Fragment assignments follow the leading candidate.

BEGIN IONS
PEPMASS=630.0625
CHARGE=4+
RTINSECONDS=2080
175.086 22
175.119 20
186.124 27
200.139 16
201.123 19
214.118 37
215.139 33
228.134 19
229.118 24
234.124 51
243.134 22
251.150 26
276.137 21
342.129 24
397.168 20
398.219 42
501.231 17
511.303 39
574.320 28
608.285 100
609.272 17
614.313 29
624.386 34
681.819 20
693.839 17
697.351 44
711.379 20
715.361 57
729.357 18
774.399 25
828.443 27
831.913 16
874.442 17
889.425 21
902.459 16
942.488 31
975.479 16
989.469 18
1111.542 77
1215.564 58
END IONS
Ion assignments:
m/z 608.285: y10^2
m/z 1215.564: y10
m/z 715.361: b7
m/z 697.351: b7-H2O
m/z 214.118: NV internal
m/z 215.139: LT internal
m/z 942.488: b9
m/z 614.313: b6
m/z 574.320: y5
m/z 186.124: NV-CO internal
m/z 828.443: b8
m/z 342.129: PED internal
m/z 243.134: EL internal
m/z 681.819: y11^2
m/z 711.379: y6
m/z 228.134: IN internal
m/z 989.469: y8
m/z 501.231: b5
m/z 874.442: y7
m/z 200.139: b2
Proposed sequence: KAGDELTINVNFPEDYHAENLK
Chance of being right: 0.99
Formula: C111H169N29O38
Calculated mass: 2516.2183 Da
Precursor mass error: +1.0 ppm
Intensity explained: 54%
Bond coverage: 12 of 21
Residues whose order the peaks leave open: K1-A2, G3-E5, V10-N11, P13-E14, A18-K22

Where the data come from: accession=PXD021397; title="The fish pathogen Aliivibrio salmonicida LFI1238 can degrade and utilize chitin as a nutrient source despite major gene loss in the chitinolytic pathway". Organism(s): Aliivibrio salmonicida LFI1238. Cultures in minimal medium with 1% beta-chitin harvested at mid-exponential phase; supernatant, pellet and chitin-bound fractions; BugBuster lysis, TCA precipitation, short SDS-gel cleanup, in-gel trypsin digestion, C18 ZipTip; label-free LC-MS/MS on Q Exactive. Sample conditions: strain: LFI1238; medium: minimal medium with 1% beta-chitin as sole carbon source; time: mid-exponential phase. Cleavage enzyme: trypsin. The instrument was Q Exactive, and the fragmentation method was HCD.